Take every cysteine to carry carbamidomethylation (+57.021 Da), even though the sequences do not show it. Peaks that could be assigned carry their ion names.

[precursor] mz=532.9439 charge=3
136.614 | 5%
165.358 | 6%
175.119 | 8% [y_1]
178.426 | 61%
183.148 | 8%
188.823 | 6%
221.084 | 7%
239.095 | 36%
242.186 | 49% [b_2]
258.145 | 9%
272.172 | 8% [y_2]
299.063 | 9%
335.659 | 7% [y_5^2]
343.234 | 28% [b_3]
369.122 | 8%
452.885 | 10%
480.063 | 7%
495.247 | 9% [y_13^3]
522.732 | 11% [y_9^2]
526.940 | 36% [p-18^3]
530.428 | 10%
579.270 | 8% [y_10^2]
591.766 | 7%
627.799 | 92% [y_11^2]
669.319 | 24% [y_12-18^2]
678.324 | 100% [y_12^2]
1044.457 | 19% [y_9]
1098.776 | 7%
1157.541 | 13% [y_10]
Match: LKTPLGDTTHTCPR, secure
Modified residues: only the fixed ones
Chemical formula: C67H113N21O22S
Calculated mass: 1595.8090 Da
Precursor error: +0.6 ppm
Share of listed intensity explained: 68%
Bonds covered: 8 of 13
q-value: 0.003
Source protein: Immunoglobulin heavy constant gamma 3 (IGHG3, P01860)
Organism: Homo sapiens
Observed mass: 1595.810 Da
Residues the ladder does not order: G6-T9, H10-C12

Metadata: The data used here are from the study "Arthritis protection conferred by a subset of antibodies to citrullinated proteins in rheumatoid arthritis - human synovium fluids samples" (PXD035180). Organism: Homo sapiens. Conditions of this sample: material: synovial fluid, immunoprecipitated; clinical group: rheumatoid arthritis. Enzymatic digestion was performed using trypsin. The instrument was Orbitrap Fusion Lumos, and the fragmentation method was HCD.